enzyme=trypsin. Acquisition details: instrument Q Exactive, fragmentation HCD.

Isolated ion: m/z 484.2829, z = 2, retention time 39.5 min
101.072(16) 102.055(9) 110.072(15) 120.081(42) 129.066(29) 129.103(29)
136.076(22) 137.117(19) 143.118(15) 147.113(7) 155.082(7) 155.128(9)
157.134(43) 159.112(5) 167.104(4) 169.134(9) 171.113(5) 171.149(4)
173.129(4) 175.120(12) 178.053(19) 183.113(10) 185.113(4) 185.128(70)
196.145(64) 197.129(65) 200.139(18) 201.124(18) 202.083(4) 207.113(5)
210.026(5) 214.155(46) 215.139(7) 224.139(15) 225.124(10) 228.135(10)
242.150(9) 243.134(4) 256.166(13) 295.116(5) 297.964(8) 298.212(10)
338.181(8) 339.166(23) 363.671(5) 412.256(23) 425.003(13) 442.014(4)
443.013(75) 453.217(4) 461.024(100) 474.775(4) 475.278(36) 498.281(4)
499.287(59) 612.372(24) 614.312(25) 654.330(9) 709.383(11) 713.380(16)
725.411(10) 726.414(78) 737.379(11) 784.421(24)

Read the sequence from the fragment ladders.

The precursor ion at m/z 484.2829 carries charge 2+, so its neutral mass is 966.551 Da.

For the y series, read from the C-terminus and start from water plus a proton (19.018):
y1 185.128: +166.110 = R(+10.01)
y2 298.212: +113.084 = L/I
y3 412.256: +114.044 = N
y4 499.287: +87.031 = S
y5 612.372: +113.085 = L/I
y6 726.414: +114.042 = N
Final y -> MH+: 241.14 = possibly L/I + Q

Combined: <gap 241.14>NLSNLR(+10.01). These steps give only the mass of each gap. Leu and Ile weigh the same, so both are written L.

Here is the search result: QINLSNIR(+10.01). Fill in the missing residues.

QI accounts for the 241.14 gap (calc. 241.143).
The peptide's calculated mass is 966.549 Da.

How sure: 0.99
What each peak is: 185.128 (y1 +R(+10.01)), 298.212 (y2 +I), 412.256 (y3 +N), 499.287 (y4 +S), 612.372 (y5 +L), 726.414 (y6 +N), 242.150 (b2 +QI), 709.383 (y6-17), 224.139 (b2-18), 225.124 (b2-17), 338.181 (b3-18), 339.166 (b3-17), 101.072 (a1), 214.155 (a2), 475.278 (prec-18^2+)